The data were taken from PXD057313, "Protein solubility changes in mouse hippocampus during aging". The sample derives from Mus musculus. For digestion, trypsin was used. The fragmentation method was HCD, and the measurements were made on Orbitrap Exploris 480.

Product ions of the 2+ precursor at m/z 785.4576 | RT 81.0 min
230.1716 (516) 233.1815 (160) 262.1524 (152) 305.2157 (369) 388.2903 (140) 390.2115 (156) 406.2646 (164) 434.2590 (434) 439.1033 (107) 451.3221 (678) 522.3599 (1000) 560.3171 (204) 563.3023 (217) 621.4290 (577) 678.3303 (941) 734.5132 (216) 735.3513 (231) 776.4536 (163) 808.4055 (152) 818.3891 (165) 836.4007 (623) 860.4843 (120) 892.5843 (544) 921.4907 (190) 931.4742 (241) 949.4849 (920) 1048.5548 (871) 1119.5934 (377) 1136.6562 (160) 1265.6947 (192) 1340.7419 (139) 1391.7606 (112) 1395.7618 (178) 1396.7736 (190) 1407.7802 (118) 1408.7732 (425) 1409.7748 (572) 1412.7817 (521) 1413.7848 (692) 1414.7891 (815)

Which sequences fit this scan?
(+304.21)-EEDGTLVAK(+304.21), 99%

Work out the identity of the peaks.
y1 = 451.32; y2 = 522.36; y3 = 621.43; y4 = 734.51; y6 = 892.58; y8 = 1136.66; b1 = 434.26; b2 = 563.30; b3 = 678.33; b4 = 735.35; b5 = 836.40; b6 = 949.48; b7 = 1048.55; b8 = 1119.59; y8-NH3^2 = 560.32; b5-H2O = 818.39; b6-H2O = 931.47; a1 = 406.26; a5 = 808.41; a6 = 921.49; precursor-H2O^2 = 776.45; whole tag = 305.22